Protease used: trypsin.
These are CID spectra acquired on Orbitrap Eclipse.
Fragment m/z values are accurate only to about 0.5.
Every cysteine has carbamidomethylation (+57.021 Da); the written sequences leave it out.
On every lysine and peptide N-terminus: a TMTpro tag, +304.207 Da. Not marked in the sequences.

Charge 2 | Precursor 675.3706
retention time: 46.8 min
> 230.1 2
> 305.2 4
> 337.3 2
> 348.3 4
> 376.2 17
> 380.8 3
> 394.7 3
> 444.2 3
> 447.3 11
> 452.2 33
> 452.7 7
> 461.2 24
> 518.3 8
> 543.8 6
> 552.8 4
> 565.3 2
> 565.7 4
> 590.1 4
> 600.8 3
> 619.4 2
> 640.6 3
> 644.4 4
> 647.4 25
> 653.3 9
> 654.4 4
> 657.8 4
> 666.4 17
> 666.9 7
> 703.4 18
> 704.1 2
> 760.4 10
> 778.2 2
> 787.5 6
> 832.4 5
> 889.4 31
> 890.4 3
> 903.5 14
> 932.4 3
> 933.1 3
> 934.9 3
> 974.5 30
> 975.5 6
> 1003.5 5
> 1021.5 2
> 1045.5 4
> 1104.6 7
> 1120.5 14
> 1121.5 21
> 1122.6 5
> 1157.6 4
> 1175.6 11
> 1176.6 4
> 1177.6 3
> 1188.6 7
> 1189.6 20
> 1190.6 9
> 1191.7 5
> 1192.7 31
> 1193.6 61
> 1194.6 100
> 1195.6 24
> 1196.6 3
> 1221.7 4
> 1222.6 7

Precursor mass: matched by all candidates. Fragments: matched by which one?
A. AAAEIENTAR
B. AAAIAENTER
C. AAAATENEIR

(A)
Tally of matched b and y ions: 16 for A, 8 for B and 10 for C.

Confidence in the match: 99%
Fragment assignments: {"y4": 461.2, "y6": 703.4, "y7": 832.4, "y8": 903.5, "y8++": 452.2, "y9": 974.5, "b1": 376.2, "b2": 447.3, "b3": 518.3, "b4": 647.4, "b5": 760.4, "b6": 889.4, "b7": 1003.5, "b8": 1104.6, "b9": 1175.6, "y4-NH3": 444.2, "b9-H2O": 1157.6, "a1": 348.3, "a4": 619.4, "parent-H2O++": 666.4, "b6 isotope": 890.4, "b9 isotope": 1176.6}